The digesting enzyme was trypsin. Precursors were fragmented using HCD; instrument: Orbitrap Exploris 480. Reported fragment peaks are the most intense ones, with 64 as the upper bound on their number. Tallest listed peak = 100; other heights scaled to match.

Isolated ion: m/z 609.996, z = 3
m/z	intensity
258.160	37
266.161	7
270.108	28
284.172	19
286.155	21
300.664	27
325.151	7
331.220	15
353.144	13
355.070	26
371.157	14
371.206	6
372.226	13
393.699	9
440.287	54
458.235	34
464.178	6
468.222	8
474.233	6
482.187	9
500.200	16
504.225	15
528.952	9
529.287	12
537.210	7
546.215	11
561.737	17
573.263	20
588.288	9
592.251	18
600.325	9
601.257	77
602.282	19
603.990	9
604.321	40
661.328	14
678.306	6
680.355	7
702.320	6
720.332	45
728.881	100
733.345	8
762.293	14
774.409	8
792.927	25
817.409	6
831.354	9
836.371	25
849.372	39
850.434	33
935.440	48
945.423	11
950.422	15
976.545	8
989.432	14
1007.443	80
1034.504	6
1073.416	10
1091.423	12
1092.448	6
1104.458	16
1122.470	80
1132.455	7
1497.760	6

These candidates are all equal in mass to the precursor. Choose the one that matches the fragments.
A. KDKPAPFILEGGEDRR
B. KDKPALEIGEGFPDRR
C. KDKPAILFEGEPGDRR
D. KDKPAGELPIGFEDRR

Answer: C

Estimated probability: 99%
Fragment annotation:
y2: 331.22
y5: 600.33
y5++: 300.66
y7++: 393.70
y10++: 588.29
y12++: 680.36
y13++: 728.88
y14++: 792.93
y14+++: 528.95
y15++: 850.43
b3: 372.23
b14: 1497.76
precursor-H2O+++: 603.99
precursor-NH3+++: 604.32
internal PGD: 270.11
y14+++ isotope: 529.29